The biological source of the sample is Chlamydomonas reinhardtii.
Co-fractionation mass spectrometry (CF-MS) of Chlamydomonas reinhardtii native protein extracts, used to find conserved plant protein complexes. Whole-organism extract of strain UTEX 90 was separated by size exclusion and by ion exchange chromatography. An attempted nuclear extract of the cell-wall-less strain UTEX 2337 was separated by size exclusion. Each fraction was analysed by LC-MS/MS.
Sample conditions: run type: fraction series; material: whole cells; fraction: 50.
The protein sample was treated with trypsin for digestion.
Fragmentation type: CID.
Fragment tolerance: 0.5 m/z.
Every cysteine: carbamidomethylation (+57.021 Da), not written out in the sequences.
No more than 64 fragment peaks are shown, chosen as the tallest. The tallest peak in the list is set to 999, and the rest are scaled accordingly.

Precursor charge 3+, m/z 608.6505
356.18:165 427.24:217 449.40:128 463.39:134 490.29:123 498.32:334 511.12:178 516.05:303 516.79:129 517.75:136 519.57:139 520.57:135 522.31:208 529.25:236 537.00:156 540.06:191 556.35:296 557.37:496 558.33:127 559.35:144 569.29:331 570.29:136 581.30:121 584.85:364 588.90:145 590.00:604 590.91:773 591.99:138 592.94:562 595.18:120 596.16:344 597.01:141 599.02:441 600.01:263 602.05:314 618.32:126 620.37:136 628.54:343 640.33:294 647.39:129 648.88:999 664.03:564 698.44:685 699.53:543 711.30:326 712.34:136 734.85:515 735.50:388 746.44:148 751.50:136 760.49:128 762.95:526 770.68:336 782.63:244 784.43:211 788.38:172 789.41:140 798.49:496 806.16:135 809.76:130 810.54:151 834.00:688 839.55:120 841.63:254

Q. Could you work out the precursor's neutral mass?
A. A neutral mass of 1822.930 Da follows from (m/z − 1.00728) × 3.

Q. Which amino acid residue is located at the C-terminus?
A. That is lysine (K).

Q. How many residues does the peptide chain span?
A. 20 residues long.

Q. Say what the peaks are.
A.
- b5 or b10^2, 356.18
- b6, 427.24
- y4, 490.29
- b7, 498.32
- b14^2, 540.06
- y10^2, 557.37
- b8, 569.29
- b8 M+1, 570.29
- y11^2, 592.94
- y5, 618.32
- y12^2, 628.54
- b9, 640.33
- y13^2, 664.03
- b10, 711.30
- b10 M+1, 712.34
- y15^2, 734.85
- y6, 746.44
- y16^2, 770.68
- y17^2, 806.16
- b19^2, 839.55
- y18^2, 841.63

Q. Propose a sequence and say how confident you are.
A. {"AAAAAAAAAAPAAQQQQQSK": "99%"}

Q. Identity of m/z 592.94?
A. At m/z 592.94 the ion is y11^2, which denotes the last 11 residues (APAAQQQQQSK), charge 2+.

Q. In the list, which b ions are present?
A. b6, b7, b8, b9, b10, b14 and b19.

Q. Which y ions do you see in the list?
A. y4, y5, y6, y10, y11, y12, y13, y15, y16, y17 and y18.

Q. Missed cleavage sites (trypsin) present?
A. Missed cleavages: none.